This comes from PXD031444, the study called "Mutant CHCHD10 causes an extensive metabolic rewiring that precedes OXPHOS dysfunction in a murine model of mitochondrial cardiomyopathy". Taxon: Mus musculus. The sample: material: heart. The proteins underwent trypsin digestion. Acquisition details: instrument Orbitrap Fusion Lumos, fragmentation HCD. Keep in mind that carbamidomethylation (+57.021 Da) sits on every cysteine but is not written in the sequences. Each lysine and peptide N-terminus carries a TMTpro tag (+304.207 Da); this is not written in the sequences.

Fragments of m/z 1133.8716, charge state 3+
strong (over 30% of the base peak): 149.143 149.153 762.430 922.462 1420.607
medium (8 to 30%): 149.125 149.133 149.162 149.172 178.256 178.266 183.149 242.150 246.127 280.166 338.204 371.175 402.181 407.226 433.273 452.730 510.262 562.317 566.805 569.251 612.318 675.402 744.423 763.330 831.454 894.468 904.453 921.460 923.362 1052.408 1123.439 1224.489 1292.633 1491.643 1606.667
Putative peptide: QELSCPLCLQLFDAPVTAECGHSFCR (near certain, 99%)
Modified residues: only the fixed ones
Molecular formula: C139[13C]7H228N38[15N]2O45S4
Theoretical neutral mass: 3398.5841 Da
Intensity explained: 61%
Observed mass: 3398.593 Da
Order not fixed by the main ion series: P6-C8, L9-F12, P15-V16, G21-H22, S23-R26
Ion assignments: 922.462 b5; 1420.607 y12; 762.430 b4; 675.402 b3; 562.317 b2; 1491.643 y13; 1224.489 y10; 904.453 b5-H2O; 744.423 b4-H2O; 894.468 a5; 923.362 y7; 371.175 int. CPL; 1606.667 y14; 1123.439 y9; 569.251 y4; 242.150 int. LQ; 1292.633 b8; 1052.408 y8; 433.273 b1; 402.181 int. CLQ; 612.318 int. PLCLQ; 763.330 y6